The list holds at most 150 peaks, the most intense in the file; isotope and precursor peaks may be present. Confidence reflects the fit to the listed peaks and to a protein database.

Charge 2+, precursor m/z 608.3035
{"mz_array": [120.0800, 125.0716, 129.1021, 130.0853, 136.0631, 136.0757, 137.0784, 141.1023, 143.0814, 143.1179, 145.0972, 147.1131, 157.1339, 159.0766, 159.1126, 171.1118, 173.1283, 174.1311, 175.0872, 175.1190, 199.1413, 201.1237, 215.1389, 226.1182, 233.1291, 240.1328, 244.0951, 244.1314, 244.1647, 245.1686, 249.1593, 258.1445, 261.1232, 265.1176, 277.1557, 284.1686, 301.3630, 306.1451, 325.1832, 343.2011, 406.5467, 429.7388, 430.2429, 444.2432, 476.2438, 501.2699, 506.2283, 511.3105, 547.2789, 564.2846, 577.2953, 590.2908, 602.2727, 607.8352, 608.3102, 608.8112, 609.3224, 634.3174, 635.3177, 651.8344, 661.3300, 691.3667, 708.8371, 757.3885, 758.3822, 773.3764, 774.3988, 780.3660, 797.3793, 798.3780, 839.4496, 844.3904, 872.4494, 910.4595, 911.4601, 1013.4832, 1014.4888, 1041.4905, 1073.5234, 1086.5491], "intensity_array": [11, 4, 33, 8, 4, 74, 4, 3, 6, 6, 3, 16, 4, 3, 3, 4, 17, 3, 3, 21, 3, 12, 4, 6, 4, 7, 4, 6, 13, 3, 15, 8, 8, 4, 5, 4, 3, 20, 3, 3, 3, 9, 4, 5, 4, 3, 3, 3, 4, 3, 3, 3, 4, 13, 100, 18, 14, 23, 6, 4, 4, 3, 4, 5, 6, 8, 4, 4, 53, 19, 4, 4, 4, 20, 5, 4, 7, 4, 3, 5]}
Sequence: AAYIYSAETAR
Posterior probability: 0.99
Lower-ranked matches: n/a
Molecular formula: C54H82N14O18; Calculated mass: 1214.5932 Da; Share of listed intensity explained: 39%; Neutral mass: 1214.592 Da; Order taken from the database: E8-A10
Labelled peaks: 175.1190 -> y1; 476.2438 -> y4; 547.2789 -> y5; 634.3174 -> y6; 797.3793 -> y7; 910.4595 -> y8; 1073.5234 -> y9; 143.0814 -> b2; 306.1451 -> b3; 1041.4905 -> b10; 125.0716 -> b2-H2O; 564.2846 -> b5-H2O; 159.0766 -> int(SA); 249.1593 -> int(YI-CO); 277.1557 -> int(YI); 136.0757 -> imm. Y; 137.0784 -> imm. Y M+1; 635.3177 -> y6 M+1; 798.3780 -> y7 M+1; 911.4601 -> y8 M+1

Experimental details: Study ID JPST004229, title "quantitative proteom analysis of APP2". Biological source: Arabidopsis thaliana. The proteins underwent trypsin digestion. Which instrument and fragmentation? Orbitrap Exploris 480 and HCD.